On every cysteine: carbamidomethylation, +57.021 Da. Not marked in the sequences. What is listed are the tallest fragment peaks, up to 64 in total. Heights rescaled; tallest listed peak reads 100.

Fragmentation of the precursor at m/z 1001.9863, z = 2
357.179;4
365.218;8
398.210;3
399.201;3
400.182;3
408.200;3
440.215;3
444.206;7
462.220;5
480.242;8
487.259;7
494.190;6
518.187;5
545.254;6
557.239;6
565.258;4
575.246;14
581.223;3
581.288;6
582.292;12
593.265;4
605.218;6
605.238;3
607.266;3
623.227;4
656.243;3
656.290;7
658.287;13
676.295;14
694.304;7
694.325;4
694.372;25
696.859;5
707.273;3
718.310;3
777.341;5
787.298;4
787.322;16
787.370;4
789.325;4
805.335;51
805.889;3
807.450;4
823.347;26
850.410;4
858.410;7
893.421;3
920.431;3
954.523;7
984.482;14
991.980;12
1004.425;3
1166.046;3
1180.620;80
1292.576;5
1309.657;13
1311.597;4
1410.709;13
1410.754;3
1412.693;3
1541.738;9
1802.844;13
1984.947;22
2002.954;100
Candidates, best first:
1) SISSSMTEPEFILTDFAK 0.99
Molecular formula: C89H139N19O31S; Precursor mass error: -1.2 ppm; Protein: E1 ubiquitin-activating enzyme (uba1, A0A8C9Z7T2); Protein positions: 323-340
Interpreted peaks:
mz,ion
357.179,b(4)-H2O
365.218,y(3)
444.206,b(5)-H2O
462.220,b(5)
480.242,y(4)
575.246,b(6)-H2O
581.288,y(5)
582.292,y(10)-NH3²⁺
593.265,b(6)
676.295,b(7)-H2O
694.304,b(7)
694.372,y(6)
696.859,y(12)-H2O²⁺
805.335,b(8)-H2O
805.889,y(14)-H2O²⁺
807.450,y(7)
823.347,b(8)
858.410,y(15)²⁺
893.421,y(16)-NH3²⁺
954.523,y(8)
1180.620,y(10)
1309.657,y(11)
1410.709,y(12)
1541.738,y(13)
1802.844,y(16)
2002.954,parent

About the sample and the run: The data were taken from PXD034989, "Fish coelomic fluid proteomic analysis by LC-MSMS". The digest was prepared with trypsin. The peptides were measured on timsTOF Pro.